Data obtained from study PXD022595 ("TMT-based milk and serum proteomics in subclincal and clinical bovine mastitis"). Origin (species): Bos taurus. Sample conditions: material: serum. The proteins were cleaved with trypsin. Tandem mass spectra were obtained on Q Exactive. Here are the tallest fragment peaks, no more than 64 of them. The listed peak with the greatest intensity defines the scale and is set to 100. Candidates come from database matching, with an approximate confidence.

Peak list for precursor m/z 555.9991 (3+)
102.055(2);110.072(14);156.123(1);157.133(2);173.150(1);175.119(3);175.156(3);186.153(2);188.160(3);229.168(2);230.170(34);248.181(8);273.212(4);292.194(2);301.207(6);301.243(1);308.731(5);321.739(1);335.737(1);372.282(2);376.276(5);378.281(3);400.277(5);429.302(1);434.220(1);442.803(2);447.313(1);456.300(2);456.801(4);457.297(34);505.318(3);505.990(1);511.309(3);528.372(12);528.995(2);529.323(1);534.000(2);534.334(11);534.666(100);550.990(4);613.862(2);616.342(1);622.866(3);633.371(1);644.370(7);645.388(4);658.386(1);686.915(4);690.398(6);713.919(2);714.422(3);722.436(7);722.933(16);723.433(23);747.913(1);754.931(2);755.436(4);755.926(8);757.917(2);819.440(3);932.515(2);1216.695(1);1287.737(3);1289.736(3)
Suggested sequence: [+229.1629]-M[+15.9949]K[+229.1629]LEGQEK[+229.1629] (fairly high, 90%)
Modified residues: a TMT 6/10/11-plex tag on the N-terminus, oxidation on M1, a TMT 6/10/11-plex tag on K2 and a TMT 6/10/11-plex tag on K8 | Formula: C64[13C]12H131N14[15N]3O21S | Theoretical neutral mass: 1664.9740 Da | Precursor mass error: +0.9 ppm | Backbone bonds with an ion: 7 of 7 | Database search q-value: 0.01 | Protein match: Inter-alpha-trypsin inhibitor heavy chain H1 (ITIH1, Q0VCM5) | Protein positions: 574-581 | Species: Bos taurus | Order not fixed by the main ion series: none
Peak annotations:
102.055(2) imm. E;110.072(14) unknown;156.123(1) unknown;157.133(2) unknown;173.150(1) unknown;175.119(3) unknown;175.156(3) unknown;186.153(2) unknown;188.160(3) unknown;229.168(2) unknown;230.170(34) cleaved tag;248.181(8) unknown;273.212(4) unknown;292.194(2) unknown;301.207(6) unknown;301.243(1) unknown;308.731(5) unknown;321.739(1) unknown;335.737(1) unknown;372.282(2) unknown;376.276(5) y1;378.281(3) unknown;400.277(5) unknown;429.302(1) unknown;434.220(1) unknown;442.803(2) unknown;447.313(1) unknown;456.300(2) unknown;456.801(4) unknown;457.297(34) unknown;505.318(3) y2;505.990(1) unknown;511.309(3) unknown;528.372(12) unknown;528.995(2) unknown;529.323(1) unknown;534.000(2) unknown;534.334(11) unknown;534.666(100) p-CH4SO^3;550.990(4) unknown;613.862(2) unknown;616.342(1) y3-NH3;622.866(3) unknown;633.371(1) y3;644.370(7) unknown;645.388(4) y7^2;658.386(1) unknown;686.915(4) unknown;690.398(6) y4;713.919(2) unknown;714.422(3) unknown;722.436(7) unknown;722.933(16) unknown;723.433(23) unknown;747.913(1) unknown;754.931(2) unknown;755.436(4) unknown;755.926(8) unknown;757.917(2) unknown;819.440(3) y5;932.515(2) y6;1216.695(1) unknown;1287.737(3) unknown;1289.736(3) unknown